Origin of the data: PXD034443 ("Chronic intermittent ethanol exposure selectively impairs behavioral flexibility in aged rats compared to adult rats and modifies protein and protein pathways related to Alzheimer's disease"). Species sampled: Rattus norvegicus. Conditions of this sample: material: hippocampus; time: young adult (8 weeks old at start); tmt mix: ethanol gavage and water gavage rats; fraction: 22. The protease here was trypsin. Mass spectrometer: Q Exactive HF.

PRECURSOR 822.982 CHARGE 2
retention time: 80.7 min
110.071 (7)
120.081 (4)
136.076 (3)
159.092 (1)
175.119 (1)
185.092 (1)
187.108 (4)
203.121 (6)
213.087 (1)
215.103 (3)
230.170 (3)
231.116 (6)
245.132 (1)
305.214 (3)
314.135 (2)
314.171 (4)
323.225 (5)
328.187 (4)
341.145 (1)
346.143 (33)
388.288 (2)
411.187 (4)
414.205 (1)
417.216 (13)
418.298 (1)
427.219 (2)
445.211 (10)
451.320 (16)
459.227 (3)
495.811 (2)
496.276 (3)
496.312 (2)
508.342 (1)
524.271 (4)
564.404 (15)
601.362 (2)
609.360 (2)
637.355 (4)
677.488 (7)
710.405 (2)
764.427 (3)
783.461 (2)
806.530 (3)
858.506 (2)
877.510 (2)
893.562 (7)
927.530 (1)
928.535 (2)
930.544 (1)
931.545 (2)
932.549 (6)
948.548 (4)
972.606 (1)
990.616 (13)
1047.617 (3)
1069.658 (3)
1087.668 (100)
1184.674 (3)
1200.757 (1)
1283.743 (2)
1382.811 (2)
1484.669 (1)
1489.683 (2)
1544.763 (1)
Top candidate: MVDVIPPSEILK[TMTpro] (confident, 99%)
Elemental formula: C69[13C]7H130N14[15N]2O21S
Explained intensity: 77%
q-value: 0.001
Organism: Rattus norvegicus
Order taken from the database: M1-V2
Annotated peaks:
110.071 (7) "n/a"
120.081 (4) "n/a"
136.076 (3) "n/a"
159.092 (1) "n/a"
175.119 (1) "n/a"
185.092 (1) "PS internal"
187.108 (4) "VD-CO internal"
203.121 (6) "a2"
213.087 (1) "n/a"
215.103 (3) "VD internal"
230.170 (3) "n/a"
231.116 (6) "b2"
245.132 (1) "n/a"
305.214 (3) "intact tag"
314.135 (2) "PSE internal"
314.171 (4) "VDV internal"
323.225 (5) "n/a"
328.187 (4) "DVI internal"
341.145 (1) "n/a"
346.143 (33) "b3"
388.288 (2) "n/a"
411.187 (4) "PPSE internal"
414.205 (1) "n/a"
417.216 (13) "a4"
418.298 (1) "n/a"
427.219 (2) "PSEI internal"
445.211 (10) "b4"
451.320 (16) "y1"
459.227 (3) "n/a"
495.811 (2) "y6++"
496.276 (3) "n/a"
496.312 (2) "y6++ 13C"
508.342 (1) "n/a"
524.271 (4) "PPSEI internal"
564.404 (15) "y2"
601.362 (2) "n/a"
609.360 (2) "n/a"
637.355 (4) "PPSEIL internal"
677.488 (7) "y3"
710.405 (2) "n/a"
764.427 (3) "n/a"
783.461 (2) "n/a"
806.530 (3) "y4"
858.506 (2) "n/a"
877.510 (2) "n/a"
893.562 (7) "y5"
927.530 (1) "n/a"
928.535 (2) "n/a"
930.544 (1) "n/a"
931.545 (2) "n/a"
932.549 (6) "n/a"
948.548 (4) "n/a"
972.606 (1) "y6-H2O"
990.616 (13) "y6"
1047.617 (3) "n/a"
1069.658 (3) "y7-H2O"
1087.668 (100) "y7"
1184.674 (3) "n/a"
1200.757 (1) "y8"
1283.743 (2) "n/a"
1382.811 (2) "n/a"
1484.669 (1) "n/a"
1489.683 (2) "n/a"
1544.763 (1) "n/a"